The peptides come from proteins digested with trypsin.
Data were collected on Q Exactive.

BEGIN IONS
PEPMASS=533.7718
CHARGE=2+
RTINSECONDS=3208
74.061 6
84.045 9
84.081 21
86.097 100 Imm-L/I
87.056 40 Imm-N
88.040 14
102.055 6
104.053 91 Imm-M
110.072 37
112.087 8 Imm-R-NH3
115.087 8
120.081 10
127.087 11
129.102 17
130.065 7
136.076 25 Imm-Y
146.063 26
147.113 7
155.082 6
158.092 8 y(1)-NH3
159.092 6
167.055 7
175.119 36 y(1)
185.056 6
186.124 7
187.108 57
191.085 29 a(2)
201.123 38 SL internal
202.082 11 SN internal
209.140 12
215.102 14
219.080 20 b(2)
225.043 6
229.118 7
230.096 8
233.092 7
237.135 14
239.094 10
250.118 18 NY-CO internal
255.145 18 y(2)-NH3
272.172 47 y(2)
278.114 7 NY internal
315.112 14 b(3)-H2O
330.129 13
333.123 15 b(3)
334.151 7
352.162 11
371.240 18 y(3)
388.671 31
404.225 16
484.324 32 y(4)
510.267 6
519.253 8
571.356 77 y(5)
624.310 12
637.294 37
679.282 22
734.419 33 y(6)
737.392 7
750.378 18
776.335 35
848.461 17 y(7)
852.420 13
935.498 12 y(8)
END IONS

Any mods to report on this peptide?
No modifications to list.

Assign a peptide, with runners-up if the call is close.
MSNYSLVPR
Posterior probability: 0.99
Alternative assignments: -
Likely interfering peptide: HVDIGDLAPC(+57.02)DTQR, 3+, precursor 532.92. Ions: b(2) 237.135, b(3) 352.162, y(3) 404.225, y(4) 519.253, b(6) 637.294, y(5) 679.282, b(7) 750.378, y(6) 776.335